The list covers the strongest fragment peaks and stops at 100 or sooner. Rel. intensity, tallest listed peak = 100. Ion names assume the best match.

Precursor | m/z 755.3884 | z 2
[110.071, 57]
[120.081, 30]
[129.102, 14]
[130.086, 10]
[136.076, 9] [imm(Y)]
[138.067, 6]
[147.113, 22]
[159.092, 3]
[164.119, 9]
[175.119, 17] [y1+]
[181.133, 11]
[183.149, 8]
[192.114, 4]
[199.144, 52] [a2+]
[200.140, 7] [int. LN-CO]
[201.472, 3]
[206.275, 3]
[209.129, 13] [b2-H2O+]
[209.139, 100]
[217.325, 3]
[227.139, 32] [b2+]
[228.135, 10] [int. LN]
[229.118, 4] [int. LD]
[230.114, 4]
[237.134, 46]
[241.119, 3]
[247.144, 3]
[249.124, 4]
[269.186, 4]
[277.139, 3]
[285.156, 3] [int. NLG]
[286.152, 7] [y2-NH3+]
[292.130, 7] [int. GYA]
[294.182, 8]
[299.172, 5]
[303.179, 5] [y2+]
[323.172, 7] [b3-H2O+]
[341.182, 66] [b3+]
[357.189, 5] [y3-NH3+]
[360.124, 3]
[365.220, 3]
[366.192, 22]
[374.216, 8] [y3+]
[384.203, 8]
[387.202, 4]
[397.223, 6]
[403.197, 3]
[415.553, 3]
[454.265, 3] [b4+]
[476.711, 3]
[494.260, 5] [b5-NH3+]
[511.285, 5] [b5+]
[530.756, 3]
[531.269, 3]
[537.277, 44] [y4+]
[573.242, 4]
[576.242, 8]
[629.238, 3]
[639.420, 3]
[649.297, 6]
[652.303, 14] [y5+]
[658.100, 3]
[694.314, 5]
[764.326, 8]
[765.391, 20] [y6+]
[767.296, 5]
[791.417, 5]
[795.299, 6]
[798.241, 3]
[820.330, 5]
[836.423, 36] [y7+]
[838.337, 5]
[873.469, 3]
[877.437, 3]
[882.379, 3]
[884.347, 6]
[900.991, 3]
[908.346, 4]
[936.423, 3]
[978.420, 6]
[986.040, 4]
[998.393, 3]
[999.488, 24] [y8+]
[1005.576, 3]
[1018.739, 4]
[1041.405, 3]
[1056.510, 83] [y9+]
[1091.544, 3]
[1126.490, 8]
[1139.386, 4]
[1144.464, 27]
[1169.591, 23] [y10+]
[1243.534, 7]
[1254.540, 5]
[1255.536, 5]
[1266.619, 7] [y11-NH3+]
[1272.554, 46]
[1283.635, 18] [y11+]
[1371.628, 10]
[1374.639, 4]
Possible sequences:
1. [Acetyl]-ALNLGYALDYAQR (confidence 0.99)
Molecular formula: C68H104N18O21
Error: -0.1 ppm
Share of listed intensity explained: 45%
Cleavages seen: 11 of 12
Protein: Collagen alpha-3(VI) chain (COL6A3, P12111)
Location: 913-925
Species: Homo sapiens
Residues whose order the peaks leave open: A1-L2

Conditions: Species: Homo sapiens. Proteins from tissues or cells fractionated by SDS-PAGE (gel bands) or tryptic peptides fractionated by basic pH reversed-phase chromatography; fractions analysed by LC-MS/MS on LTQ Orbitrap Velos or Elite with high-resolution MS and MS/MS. Recorded for this sample: clinical group: histologically normal; time: adult; material: testis; extract: SDS-PAGE gel protein fractionation; method: gel fractionation, LTQ Orbitrap Elite; fraction: 03. The digestion used trypsin. Precursors were fragmented using HCD.